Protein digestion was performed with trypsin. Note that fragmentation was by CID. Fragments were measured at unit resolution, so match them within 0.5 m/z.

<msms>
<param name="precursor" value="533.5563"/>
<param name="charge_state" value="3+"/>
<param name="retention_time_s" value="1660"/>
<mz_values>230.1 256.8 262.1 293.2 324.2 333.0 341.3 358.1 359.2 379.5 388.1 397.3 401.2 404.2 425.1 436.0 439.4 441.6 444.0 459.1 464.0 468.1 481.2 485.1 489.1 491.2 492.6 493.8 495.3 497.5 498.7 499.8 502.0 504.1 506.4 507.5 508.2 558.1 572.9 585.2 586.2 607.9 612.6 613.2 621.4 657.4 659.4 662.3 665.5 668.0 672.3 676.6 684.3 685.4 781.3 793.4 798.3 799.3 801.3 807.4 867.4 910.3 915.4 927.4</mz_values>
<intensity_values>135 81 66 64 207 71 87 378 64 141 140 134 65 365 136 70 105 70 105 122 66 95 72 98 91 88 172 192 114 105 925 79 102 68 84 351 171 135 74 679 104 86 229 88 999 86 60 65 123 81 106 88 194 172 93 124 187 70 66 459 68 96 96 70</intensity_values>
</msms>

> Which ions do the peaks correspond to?
262.1 (y2 +DK), 425.1 (y3 +Y), 585.2 (y4 +C[Carbamidomethyl]), 293.2 (y4++), 684.3 (y5 +V), 798.3 (y6 +N), 927.4 (y7 +E), 464.0 (y7++), 572.9 (y9++ +GC[Carbamidomethyl]), 621.4 (y10++ +P), 230.1 (b2 +TQ), 358.1 (b3 +Q), 672.3 (b6 +PGC[Carbamidomethyl]), 801.3 (b7 +E), 401.2 (b7++), 915.4 (b8 +N), 507.5 (b9++ +V), 781.3 (y6-NH3), 910.3 (y7-NH3), 498.7 (b9-H2O++), 359.2 (b3 iso1), 586.2 (y4 iso1), 799.3 (y6 iso1)

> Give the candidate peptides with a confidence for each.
{"TQQPGC[Carbamidomethyl]ENVC[Carbamidomethyl]YDK": "99%"}

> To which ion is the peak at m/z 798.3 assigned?
The identity of the m/z 798.3 peak is y6: the last 6 residues (NVCYDK), charge 1+.

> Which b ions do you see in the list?
b2, b3, b6, b7, b8 and b9.